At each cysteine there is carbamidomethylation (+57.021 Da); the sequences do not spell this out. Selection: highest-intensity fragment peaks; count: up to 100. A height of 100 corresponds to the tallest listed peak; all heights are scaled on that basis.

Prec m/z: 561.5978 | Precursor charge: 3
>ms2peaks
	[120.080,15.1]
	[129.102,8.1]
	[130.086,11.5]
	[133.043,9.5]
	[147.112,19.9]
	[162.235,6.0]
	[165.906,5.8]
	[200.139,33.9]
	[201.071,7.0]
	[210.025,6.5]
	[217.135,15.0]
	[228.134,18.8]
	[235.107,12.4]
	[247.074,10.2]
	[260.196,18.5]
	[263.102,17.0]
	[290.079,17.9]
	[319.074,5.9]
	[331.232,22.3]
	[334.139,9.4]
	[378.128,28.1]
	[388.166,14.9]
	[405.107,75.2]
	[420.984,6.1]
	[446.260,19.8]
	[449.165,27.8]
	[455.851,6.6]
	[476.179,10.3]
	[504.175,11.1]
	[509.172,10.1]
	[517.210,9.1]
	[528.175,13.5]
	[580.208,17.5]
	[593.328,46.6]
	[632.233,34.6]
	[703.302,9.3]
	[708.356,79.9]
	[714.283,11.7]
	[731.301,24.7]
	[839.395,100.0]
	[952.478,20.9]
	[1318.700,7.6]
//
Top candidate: NICEDVLMDFDALK
Chance of being right: 0.99
Observed mass: 1681.772 Da
Ions assigned: 839.395: y7 | 708.356: y6 | 405.107: CED internal | 593.328: y5 | 632.233: b5 | 200.139: a2 | 378.128: DFD internal | 449.165: DFDA internal | 731.301: b6 | 331.232: y3 | 952.478: y8 | 147.112: y1 | 446.260: y4 | 228.134: b2 | 260.196: y2 | 290.079: CE internal | 263.102: DF internal | 120.080: immonium F | 388.166: b3 | 235.107: DF-CO internal | 130.086: y1-NH3 | 504.175: CEDV internal | 247.074: MD internal | 509.172: MDFD internal | 133.043: immonium C(cam) | 334.139: FDA internal | 703.302: a6 | 517.210: b4 | 129.102: y1-H2O

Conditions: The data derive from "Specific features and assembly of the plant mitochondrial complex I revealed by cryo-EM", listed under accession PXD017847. Organism(s): Brassica oleracea var. botrytis. Spectra from Q Exactive.